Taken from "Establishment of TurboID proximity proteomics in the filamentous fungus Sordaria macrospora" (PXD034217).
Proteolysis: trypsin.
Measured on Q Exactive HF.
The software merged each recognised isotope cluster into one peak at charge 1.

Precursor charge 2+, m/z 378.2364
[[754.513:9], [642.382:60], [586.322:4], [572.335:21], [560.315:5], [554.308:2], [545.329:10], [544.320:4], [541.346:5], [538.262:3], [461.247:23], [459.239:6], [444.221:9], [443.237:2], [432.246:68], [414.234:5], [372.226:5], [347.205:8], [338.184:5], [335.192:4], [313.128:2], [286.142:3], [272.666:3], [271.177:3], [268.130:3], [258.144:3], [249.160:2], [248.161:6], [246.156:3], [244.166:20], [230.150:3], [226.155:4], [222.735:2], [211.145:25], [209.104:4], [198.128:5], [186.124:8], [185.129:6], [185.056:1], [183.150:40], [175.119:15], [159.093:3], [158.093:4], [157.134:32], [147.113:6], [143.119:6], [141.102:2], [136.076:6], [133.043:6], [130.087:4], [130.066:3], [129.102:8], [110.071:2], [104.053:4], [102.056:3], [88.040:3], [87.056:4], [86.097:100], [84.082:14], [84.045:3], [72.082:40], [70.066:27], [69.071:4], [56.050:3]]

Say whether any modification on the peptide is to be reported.
No, none.

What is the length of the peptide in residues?
7 amino acid residues.

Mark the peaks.
70.066 = P immonium, 84.082 = K-NH3 immonium, 86.097 = L/I immonium, 129.102 = y_1-H2O+, 130.087 = y_1-NH3+, 147.113 = y_1+, 183.150 = a_2+, 211.145 = b_2+, 230.150 = y_2-H2O+, 248.161 = y_2+, 268.130 = internal-PST-H2O, 286.142 = internal-PST, 335.192 = y_3+, 414.234 = y_4-H2O+, 432.246 = y_4+, 545.329 = y_5+, 642.382 = y_6+

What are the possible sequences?
IPLPSTK (confidence 0.99)

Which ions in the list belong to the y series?
y1, y2, y3, y4, y5 and y6.

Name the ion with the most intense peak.
m/z 86.097 is due to L/I immonium, that is, the immonium ion of leucine or isoleucine.